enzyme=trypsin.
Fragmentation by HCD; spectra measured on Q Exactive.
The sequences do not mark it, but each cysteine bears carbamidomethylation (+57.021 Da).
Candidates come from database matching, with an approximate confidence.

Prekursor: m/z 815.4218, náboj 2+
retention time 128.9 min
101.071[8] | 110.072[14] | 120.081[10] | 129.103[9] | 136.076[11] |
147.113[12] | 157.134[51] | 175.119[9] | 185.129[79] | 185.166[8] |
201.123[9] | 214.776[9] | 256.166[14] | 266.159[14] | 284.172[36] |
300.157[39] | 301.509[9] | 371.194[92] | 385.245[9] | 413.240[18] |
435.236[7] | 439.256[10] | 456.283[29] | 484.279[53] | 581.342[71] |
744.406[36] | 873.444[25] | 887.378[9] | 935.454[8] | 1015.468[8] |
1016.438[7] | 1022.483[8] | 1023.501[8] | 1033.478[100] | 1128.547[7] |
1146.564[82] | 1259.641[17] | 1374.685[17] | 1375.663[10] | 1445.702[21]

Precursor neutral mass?
1628.829 Da, from (m/z − 1.00728) × 2.

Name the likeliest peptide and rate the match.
{"ALADIICEYPSIHK": 0.99}

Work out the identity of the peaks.
y8	1033.478
b4	371.194
b2	185.129
y5	581.342
b5	484.279
a2	157.134
internal LAD	300.157
y6	744.406
y2	284.172
a5	456.283
y7	873.444
y12	1445.702
internal LADI	413.240
y10	1259.641
y11	1374.685
b3	256.166
y2-H2O	266.159
imm H	110.072
y1	147.113
imm Y	136.076
internal SI	201.123
y1-H2O	129.103
y8-H2O	1015.468
internal PSIH	435.236
b10-H2O	1128.547